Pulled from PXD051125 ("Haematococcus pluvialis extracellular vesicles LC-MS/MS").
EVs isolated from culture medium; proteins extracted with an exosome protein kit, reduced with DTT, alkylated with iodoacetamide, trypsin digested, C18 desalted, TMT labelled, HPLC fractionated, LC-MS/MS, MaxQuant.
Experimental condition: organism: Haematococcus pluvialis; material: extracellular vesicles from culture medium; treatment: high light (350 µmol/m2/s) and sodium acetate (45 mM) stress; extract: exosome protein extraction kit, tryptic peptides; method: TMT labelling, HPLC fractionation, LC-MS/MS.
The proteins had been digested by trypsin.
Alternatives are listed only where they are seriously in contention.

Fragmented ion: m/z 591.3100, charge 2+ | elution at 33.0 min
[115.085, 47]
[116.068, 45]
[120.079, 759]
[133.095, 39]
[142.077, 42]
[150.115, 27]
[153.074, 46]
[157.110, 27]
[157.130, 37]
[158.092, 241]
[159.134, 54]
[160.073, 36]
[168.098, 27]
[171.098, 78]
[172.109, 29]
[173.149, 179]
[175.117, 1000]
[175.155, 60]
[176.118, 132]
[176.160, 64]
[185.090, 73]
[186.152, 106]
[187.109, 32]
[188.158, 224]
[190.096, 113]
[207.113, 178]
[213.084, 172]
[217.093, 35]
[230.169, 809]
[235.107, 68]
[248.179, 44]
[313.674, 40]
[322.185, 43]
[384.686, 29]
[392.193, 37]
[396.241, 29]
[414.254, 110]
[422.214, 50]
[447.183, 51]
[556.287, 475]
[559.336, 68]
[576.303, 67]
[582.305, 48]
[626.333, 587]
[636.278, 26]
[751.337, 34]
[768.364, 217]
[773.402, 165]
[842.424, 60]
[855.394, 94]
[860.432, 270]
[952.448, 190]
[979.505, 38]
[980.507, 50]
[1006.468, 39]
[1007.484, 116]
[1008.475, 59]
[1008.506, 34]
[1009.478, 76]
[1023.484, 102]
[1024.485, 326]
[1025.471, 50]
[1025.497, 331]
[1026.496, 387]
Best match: (tmt)-PSPDFSFR
Chance of being right: 99%
Calculated mass: 1180.6080 Da
Mass error: -2.1 ppm
Backbone bonds with an ion: 6 of 7
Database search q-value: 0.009
Protein: Uncharacterized protein (HaLaN_22948, A0A699ZQU2)
Location: 201-208
Observed mass: 1180.605 Da
Residues the ladder does not order: P3-D4
Labelled peaks:
m/z 120.079: imm F
m/z 158.092: y1-NH3
m/z 175.117: y1
m/z 185.090: int(SP)
m/z 207.113: int(FS-CO)
m/z 230.169: whole tag
m/z 235.107: int(FS)
m/z 322.185: y2
m/z 384.686: y6^2
m/z 392.193: y3-NH3
m/z 396.241: b2-H2O
m/z 414.254: b2
m/z 447.183: int(SPDF)
m/z 556.287: y4
m/z 582.305: parent-H2O^2
m/z 626.333: b4
m/z 751.337: y6-NH3
m/z 768.364: y6
m/z 773.402: b5
m/z 842.424: b6-H2O
m/z 855.394: y7
m/z 860.432: b6